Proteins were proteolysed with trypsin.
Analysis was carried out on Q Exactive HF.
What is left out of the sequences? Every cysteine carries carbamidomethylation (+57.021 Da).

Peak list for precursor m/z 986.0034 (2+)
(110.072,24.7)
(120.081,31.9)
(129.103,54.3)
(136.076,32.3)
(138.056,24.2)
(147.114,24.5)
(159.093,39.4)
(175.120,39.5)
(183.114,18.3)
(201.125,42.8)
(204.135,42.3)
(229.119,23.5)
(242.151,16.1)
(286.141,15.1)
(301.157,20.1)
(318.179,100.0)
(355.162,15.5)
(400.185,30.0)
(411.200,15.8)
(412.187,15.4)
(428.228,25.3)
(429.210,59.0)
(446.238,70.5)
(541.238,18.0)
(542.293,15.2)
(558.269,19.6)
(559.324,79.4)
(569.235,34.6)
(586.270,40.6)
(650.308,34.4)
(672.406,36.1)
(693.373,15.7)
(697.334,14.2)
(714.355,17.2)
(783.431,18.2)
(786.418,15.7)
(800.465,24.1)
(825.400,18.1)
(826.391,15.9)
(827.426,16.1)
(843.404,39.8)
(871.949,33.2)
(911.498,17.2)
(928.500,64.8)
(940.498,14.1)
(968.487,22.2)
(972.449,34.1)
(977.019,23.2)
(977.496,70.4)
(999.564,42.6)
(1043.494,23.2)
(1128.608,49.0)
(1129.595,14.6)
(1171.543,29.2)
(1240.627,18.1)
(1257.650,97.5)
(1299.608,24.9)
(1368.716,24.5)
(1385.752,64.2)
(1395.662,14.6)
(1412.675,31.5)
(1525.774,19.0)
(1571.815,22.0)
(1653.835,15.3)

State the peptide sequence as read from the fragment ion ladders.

The neutral mass of the precursor (m/z 986.0034, 2+) is 1969.992 Da.

The y ladder begins at 19.018 (water plus a proton) and is read from the C-terminus:
y1 147.114: +128.096 = K
y2 204.135: +57.021 = G
y3 318.179: +114.044 = N
y4 446.238: +128.059 = Q
y5 559.324: +113.086 = L/I
y6 672.406: +113.082 = L/I
y7 800.465: +128.059 = Q
y9 999.564: +199.099 = possibly A + Q
y10 1128.608: +129.044 = E
y11 1257.650: +129.042 = E
y12 1385.752: +128.102 = K
y13 1571.815: +186.063 = W
Remainder from the last y ion to MH+: 399.18 = a gap (residues unknown)

From the N-terminus, the b series, with one proton (1.007) as its origin:
b2 229.119: +228.112 = possibly D + L/I, or E + V, or M + P
b3 286.141: +57.022 = G
b4 400.185: +114.044 = N
b5 586.270: +186.085 = W
b6 714.355: +128.085 = K
b7 843.404: +129.049 = E
b8 972.449: +129.045 = E
b9 1043.494: +71.045 = A
b10 1171.543: +128.049 = Q
b11 1299.608: +128.065 = Q
b12 1412.675: +113.067 = L/I
b13 1525.774: +113.099 = L/I
b14 1653.835: +128.061 = Q
Delta (MH+ - H2O - last b): 299.15 = possibly L/I + W

Sequence with mass gaps: [gap 228.112]GNWKEEAQQLLQNGK. Mass does not tell L from I, so L stands for either.

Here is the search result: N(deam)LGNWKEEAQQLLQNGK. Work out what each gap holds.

228.112 Da is N(deam)L, whose residues add up to 228.111.
Total: 1969.986 Da calculated, 1969.992 Da from the precursor.

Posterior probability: 99%
Annotated peaks: y_1-H2O = 129.10, y_1 = 147.11, Imm-W = 159.09, a_2 = 201.13, y_2 = 204.14, b_2 = 229.12, internal QL = 242.15, b_3 = 286.14, y_3-NH3 = 301.16, y_3 = 318.18, b_4 = 400.19, y_4-H2O = 428.23, y_4-NH3 = 429.21, y_4 = 446.24, y_5-NH3 = 542.29, a_5 = 558.27, y_5 = 559.32, b_5-NH3 = 569.24, b_5 = 586.27, b_11++ = 650.31, y_6 = 672.41, y_12++ = 693.37, b_6-NH3 = 697.33, b_6 = 714.36, y_13++ = 786.42, y_7 = 800.47, b_7-H2O = 825.40, b_14++ = 827.43, b_7 = 843.40, y_15++ = 871.95, y_8-NH3 = 911.50, y_16++ = 928.50, b_8 = 972.45, precursor-NH3++ = 977.50, y_9 = 999.56, b_9 = 1043.49, y_10 = 1128.61, b_10 = 1171.54, y_11-NH3 = 1240.63, y_11 = 1257.65, b_11 = 1299.61, y_12-NH3 = 1368.72, y_12 = 1385.75, b_12-NH3 = 1395.66, b_12 = 1412.68, b_13 = 1525.77, y_13 = 1571.82, b_14 = 1653.84